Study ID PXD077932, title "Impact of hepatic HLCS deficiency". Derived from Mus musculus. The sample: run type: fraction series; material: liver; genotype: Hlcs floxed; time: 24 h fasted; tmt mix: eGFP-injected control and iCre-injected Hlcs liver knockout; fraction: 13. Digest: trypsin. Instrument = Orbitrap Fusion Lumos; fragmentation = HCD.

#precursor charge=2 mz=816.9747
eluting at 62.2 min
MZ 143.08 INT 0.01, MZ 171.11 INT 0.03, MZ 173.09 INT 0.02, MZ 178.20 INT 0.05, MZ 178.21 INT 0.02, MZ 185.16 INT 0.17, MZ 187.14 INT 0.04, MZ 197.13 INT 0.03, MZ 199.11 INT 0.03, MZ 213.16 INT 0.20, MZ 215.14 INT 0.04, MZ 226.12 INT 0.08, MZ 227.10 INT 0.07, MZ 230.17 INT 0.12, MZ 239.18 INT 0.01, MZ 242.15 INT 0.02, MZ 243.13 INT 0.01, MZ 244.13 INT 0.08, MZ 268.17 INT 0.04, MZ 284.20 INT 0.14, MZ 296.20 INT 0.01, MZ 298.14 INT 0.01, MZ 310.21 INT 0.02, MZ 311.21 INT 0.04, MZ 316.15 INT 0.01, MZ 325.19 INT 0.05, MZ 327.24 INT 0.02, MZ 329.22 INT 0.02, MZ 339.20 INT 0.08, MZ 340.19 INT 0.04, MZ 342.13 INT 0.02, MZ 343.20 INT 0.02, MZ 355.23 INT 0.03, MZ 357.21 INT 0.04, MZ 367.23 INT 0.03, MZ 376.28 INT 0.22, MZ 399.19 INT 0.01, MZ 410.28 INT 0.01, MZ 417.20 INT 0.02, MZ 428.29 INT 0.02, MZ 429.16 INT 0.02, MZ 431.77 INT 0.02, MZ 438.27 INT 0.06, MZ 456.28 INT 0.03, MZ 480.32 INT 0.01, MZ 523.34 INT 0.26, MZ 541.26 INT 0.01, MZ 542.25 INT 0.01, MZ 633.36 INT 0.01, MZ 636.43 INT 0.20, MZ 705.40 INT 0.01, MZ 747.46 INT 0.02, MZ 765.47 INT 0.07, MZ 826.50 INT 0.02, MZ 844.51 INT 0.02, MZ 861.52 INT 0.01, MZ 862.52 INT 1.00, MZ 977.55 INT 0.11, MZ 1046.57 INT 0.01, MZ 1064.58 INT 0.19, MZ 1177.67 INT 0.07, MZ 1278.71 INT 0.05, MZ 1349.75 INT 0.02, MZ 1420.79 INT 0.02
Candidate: IVAATLSDPELFK(+229.16) (near certain)
Chemical formula: C73[13C]4H126N15[15N]O22; Calculated monoisotopic mass: 1631.9337 Da; Bonds covered: 11 of 12; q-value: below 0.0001; Precursor neutral mass: 1631.935 Da; Order not fixed by the main ion series: I1-V2
Peak identities: 143.08 internal-AA, 171.11 internal-VA, 173.09 internal-AT, 185.16 a2, 187.14 internal-TL-CO, 197.13 internal-TL-H2O, 199.11 internal-PE-CO, 213.16 b2, 215.14 internal-TL, 226.12 internal-AAT-H2O, 227.10 internal-PE, 230.17 cleaved tag, 242.15 internal-VAA, 243.13 internal-EL, 244.13 internal-AAT, 284.20 b3, 298.14 internal-LSD-H2O, 316.15 internal-LSD, 327.24 a4, 340.19 internal-PEL, 342.13 internal-DPE, 343.20 internal-VAAT, 355.23 b4, 357.21 internal-AATL, 376.28 y1, 417.20 internal-TLSD, 428.29 a5, 429.16 internal-SDPE, 438.27 b5-H2O, 456.28 b5, 523.34 y2, 636.43 y3, 747.46 y4-H2O, 765.47 y4, 844.51 y5-H2O, 862.52 y5, 977.55 y6, 1046.57 y7-H2O, 1064.58 y7, 1177.67 y8, 1278.71 y9, 1349.75 y10, 1420.79 y11